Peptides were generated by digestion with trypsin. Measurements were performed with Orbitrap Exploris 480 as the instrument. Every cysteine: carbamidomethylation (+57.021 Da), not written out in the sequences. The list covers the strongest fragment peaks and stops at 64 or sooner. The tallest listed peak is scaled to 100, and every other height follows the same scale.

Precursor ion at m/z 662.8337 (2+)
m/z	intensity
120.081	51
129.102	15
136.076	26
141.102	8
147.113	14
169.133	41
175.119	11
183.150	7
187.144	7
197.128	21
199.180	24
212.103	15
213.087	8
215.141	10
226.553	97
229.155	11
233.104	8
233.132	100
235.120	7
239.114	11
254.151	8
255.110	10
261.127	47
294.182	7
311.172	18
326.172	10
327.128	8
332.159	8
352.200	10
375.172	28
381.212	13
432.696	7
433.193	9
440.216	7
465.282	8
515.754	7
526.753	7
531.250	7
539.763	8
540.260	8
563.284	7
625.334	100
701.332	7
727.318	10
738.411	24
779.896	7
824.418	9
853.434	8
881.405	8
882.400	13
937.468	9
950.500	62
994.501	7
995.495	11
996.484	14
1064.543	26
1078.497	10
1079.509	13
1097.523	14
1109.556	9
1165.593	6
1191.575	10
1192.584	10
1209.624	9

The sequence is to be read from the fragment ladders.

The precursor at m/z 662.8337 with charge 2+ has a neutral mass of 1323.653 Da.

y series from the C-terminal end, starting value H2O + H+ (19.018):
y1 147.113: +128.095 = K
y2 294.182: +147.069 = F
y3 381.212: +87.030 = S
y5 625.334: +244.122 = possibly F + P, or L/I + M (order not shown)
y6 738.411: +113.077 = L/I
y7 853.434: +115.023 = D
y8 950.500: +97.066 = P
y9 1064.543: +114.043 = N
Gap from the last y ion to MH+: 260.12 = possibly L/I + M(+15.99), or P + Y (order not shown)

b ions, from the N-terminus, starting at a proton (1.007):
b2 261.127: +260.120 = possibly L/I + M(+15.99), or P + Y (order not shown)
b3 375.172: +114.045 = N

These steps get as far as <gap 260.120>NPDL<gap 244.122>SFK, leaving the gaps open. L is written for L/I.

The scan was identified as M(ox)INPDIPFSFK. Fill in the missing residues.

260.120 Da is M(ox)I, whose residues add up to 260.119.
244.122 Da is PF, whose residues add up to 244.121.
Total: 1323.653 Da calculated, 1323.653 Da from the precursor.

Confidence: secure, 99%
Ions assigned: a2 (233.132); y5 (625.334); y8 (950.500); Imm-F (120.081); b2 (261.127); b3 (375.172); y9 (1064.543); y6 (738.411); b2-64 (197.128); b3-64 (311.172); int. NP (212.103); y1-18 (129.102); y1 (147.113); y3 (381.212); int. PDI (326.172); y7 (853.434); int. PD (213.087); int. PFS (332.159); int. NPD (327.128); y2 (294.182); int. INPD (440.216)